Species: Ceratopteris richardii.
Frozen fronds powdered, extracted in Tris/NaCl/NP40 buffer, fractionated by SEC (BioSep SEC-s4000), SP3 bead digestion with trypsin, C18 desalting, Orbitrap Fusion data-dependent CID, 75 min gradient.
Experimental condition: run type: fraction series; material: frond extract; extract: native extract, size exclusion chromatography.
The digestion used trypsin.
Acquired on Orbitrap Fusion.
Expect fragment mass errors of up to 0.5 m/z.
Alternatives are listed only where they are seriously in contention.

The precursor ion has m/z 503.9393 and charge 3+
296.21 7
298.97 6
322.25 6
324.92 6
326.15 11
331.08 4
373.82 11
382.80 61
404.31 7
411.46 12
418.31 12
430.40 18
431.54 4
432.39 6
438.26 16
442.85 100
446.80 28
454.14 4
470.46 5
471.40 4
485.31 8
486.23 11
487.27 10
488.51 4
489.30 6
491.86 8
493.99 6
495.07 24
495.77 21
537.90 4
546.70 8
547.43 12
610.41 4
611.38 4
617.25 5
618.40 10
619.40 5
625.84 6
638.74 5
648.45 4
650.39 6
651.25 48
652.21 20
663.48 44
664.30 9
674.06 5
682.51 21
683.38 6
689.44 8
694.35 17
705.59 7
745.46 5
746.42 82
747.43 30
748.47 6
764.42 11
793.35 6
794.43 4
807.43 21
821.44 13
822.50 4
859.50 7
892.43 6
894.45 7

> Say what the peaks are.
y8+: 746.42
b7++: 382.80
b6+: 651.25
y8+ isotope: 747.43
b9++: 446.80
b14++: 682.51
b6+ isotope: 652.21
y9++: 430.40
b8+: 821.44
y4+: 418.31
b8++: 411.46
b7+: 764.42
b6++: 326.15
y8++ or b7-H2O++: 373.82
y6+: 618.40
b11++: 546.70
y7+: 689.44
y9+: 859.50
b9+: 892.43
b13++: 625.84
y6+ isotope: 619.40
b8+ isotope: 822.50

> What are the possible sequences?
NHADNVIGALSSALK
Confidence: firm
Runners-up: none found

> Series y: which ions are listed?
y4, y6, y7, y8 and y9.

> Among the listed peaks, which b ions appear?
b6, b7, b8, b9, b11, b13 and b14.

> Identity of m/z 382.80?
m/z: 382.80 | Ion: b7++ | Description: the first 7 residues (NHADNVI), charge 2+

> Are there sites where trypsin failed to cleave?
No missed sites.